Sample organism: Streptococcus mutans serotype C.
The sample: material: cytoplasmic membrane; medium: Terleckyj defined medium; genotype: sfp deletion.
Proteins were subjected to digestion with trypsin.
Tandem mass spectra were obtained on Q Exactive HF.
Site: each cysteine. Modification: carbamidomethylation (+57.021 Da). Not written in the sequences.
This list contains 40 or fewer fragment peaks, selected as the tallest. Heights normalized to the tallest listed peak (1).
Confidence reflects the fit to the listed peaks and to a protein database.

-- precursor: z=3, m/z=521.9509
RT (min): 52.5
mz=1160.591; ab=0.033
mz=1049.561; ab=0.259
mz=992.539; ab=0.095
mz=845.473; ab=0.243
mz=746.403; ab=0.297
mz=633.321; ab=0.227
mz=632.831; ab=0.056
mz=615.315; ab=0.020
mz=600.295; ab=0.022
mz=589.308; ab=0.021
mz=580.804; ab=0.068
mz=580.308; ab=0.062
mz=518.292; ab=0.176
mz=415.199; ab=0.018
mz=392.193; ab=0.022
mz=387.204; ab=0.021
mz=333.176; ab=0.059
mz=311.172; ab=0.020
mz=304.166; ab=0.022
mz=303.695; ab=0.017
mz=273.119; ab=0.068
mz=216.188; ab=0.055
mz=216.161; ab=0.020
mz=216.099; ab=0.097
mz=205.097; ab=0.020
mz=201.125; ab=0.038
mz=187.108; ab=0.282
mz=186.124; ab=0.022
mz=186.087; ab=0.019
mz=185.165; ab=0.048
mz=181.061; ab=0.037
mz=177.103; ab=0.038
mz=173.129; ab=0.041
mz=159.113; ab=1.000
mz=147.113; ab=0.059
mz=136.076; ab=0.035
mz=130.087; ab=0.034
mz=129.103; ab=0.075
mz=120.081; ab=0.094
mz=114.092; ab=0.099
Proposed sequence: SVLSQGFVLDGKGEK [secure]
Precursor error: +0.3 ppm | Share of listed intensity explained: 89% | Bonds covered: 11 of 14 | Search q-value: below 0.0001 | Protein match: Isoleucine--tRNA ligase (ileS, Q8DVD3) | Residues: 581-595 | Protein's organism: Streptococcus mutans
Fragment assignments:
- 120.081: imm. F
- 129.103: y1-H2O
- 130.087: y1-NH3
- 147.113: y1
- 159.113: a2
- 173.129: int. LS-CO
- 177.103: int. GF-CO
- 186.087: int. QG
- 186.124: int. GK
- 187.108: b2
- 201.125: int. LS
- 205.097: int. GF
- 216.099: int. SQ
- 273.119: int. SQG
- 304.166: int. GFV
- 333.176: y3
- 518.292: y5
- 580.308: y11-H2O(2+)
- 580.804: y11-NH3(2+)
- 589.308: y11(2+)
- 615.315: y6-H2O
- 632.831: y12(2+)
- 633.321: y6
- 746.403: y7
- 845.473: y8
- 992.539: y9
- 1049.561: y10
- 1160.591: y11-NH3